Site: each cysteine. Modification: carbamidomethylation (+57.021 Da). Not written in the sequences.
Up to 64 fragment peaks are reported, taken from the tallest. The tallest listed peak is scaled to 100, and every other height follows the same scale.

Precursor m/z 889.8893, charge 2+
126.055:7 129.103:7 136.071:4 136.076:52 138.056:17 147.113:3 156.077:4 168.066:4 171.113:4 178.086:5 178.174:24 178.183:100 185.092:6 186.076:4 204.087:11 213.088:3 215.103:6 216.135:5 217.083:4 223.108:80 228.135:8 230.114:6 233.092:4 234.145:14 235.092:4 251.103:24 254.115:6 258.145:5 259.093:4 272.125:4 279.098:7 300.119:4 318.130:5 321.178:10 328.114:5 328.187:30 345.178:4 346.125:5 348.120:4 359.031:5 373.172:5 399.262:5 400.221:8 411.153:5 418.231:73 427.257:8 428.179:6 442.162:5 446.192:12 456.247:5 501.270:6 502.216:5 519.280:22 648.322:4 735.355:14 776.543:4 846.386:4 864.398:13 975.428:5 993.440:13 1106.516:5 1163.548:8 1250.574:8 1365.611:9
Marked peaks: 129.103: y1-H2O, 136.076: Imm-Y, 147.113: y1, 171.113: int GL, 185.092: int PS, 216.135: y2-H2O, 217.083: int ES, 223.108: a2, 233.092: b2-H2O, 234.145: y2, 251.103: b2, 254.115: int PSS-H2O, 258.145: int SGL, 259.093: int EE, 272.125: int PSS, 279.098: int YD, 300.119: int SET-H2O, 318.130: int SET, 321.178: y3, 328.114: int EES-H2O, 346.125: int EES, 373.172: int DSGL, 400.221: y4-H2O, 418.231: y4, 442.162: int YYD, 501.270: y5-H2O, 519.280: y5, 648.322: y6, 735.355: y7, 846.386: y8-H2O, 864.398: y8, 975.428: y9-H2O, 993.440: y9, 1106.516: y10, 1163.548: y11, 1250.574: y12, 1365.611: y13
Best candidate: SYYDSGLEESETPSSK
Conf.: 0.99
Next best: none close
Mods: none
Theoretical neutral mass: 1777.7530 Da
Backbone bonds with an ion: 14 of 15
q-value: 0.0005
Precursor neutral mass: 1777.764 Da
Termini: one end was not made by the enzyme

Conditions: The study develops StrucGP, an algorithm for interpreting site-specific N-glycan structures on intact glycopeptides from tandem mass spectra. Intact glycopeptides from mouse brain, Drosophila cells and a mixture of four standard glycoproteins were analysed, using different combinations of desalting and enrichment columns and exoglycosidase digestions (sialidase, fucosidase, hexosaminidase, galactosidase) to validate the structure assignments. Sample details: organism: Mus musculus; material: brain; treatment: fucosidase. Proteins were subjected to digestion with trypsin. Spectra from Orbitrap Fusion Lumos, fragmentation method HCD.